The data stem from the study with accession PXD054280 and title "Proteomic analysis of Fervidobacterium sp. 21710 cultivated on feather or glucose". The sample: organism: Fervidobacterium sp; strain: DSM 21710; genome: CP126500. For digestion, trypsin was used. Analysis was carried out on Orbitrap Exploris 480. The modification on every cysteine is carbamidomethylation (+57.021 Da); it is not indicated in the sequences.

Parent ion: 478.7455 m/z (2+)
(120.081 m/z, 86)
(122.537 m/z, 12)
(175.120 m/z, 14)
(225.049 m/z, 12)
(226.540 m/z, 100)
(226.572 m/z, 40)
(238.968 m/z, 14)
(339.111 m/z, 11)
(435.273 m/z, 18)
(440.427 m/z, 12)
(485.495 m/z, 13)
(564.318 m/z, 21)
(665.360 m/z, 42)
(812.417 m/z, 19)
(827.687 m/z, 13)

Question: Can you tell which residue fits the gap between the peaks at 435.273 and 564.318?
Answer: It works out to 129.045, which fits glutamate (E) (residue mass 129.043).

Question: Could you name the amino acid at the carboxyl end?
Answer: Residue: arginine (R).

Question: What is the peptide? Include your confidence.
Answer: GSFTEFIR
P(correct): 0.99

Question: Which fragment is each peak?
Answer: 120.081 (Imm-F); 175.120 (y1); 435.273 (y3); 564.318 (y4); 665.360 (y5); 812.417 (y6)

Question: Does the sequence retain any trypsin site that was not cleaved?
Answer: No, none.

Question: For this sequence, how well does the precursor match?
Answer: Error +0.1 ppm vs. calculated m/z 478.7454.

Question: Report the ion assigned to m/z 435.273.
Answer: For m/z 435.273, the assignment is y3: the last 3 residues (FIR), charge 1+.